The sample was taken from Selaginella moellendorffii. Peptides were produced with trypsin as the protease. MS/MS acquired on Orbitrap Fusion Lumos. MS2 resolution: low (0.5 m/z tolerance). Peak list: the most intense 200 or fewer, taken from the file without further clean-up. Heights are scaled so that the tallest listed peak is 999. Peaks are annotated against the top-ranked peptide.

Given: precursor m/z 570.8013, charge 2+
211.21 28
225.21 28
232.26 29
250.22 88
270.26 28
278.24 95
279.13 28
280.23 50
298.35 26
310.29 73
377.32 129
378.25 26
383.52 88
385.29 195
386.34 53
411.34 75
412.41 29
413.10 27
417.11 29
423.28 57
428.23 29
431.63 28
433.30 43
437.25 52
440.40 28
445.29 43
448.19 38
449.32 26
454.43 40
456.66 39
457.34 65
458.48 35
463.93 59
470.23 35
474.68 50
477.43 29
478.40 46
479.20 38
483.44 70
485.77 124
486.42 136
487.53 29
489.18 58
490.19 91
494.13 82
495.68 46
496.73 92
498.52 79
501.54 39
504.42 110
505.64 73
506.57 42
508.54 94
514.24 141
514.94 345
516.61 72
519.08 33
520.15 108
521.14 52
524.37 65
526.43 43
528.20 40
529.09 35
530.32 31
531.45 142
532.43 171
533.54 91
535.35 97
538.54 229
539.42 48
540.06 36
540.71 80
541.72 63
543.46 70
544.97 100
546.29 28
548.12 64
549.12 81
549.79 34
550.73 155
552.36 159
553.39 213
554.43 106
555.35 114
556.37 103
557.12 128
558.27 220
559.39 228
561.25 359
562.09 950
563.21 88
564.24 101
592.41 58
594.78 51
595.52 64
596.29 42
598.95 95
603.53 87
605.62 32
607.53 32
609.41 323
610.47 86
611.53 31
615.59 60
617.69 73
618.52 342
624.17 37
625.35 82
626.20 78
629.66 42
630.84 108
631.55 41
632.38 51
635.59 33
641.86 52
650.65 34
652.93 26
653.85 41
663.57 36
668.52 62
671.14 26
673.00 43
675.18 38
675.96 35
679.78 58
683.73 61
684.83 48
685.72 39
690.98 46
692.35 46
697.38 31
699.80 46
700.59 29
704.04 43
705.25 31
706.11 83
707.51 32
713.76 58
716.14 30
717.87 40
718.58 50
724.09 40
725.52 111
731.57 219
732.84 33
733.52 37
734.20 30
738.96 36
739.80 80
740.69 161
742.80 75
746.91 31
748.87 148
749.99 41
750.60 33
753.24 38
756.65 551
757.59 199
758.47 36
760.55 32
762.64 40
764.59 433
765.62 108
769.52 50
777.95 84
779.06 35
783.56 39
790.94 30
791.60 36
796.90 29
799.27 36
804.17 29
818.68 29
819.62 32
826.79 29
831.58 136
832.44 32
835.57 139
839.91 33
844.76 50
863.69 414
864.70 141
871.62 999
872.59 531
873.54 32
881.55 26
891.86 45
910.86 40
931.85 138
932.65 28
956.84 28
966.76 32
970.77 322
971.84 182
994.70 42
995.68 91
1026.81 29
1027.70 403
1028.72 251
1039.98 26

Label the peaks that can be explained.
b3 at 270.26, y2 at 310.29, b4 at 385.29, b4 iso1 at 386.34, b5 at 532.43, y4 at 538.54, y4 iso1 at 539.42, precursor-H2O 2+ at 562.09, b6 at 603.53, y5 at 609.41, y5 iso1 at 610.47, b7 at 718.58, y6 at 756.65, y6 iso1 at 757.59, b8 at 831.58, b8 iso1 at 832.44, y7 at 871.62, y7 iso1 at 872.59, y8 at 970.77, y8 iso1 at 971.84, b9 at 994.70, y9 at 1027.70, y9 iso1 at 1028.72

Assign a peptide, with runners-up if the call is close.
LGVDFADIYK (99%)

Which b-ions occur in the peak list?
b3, b4, b5, b6, b7, b8 and b9.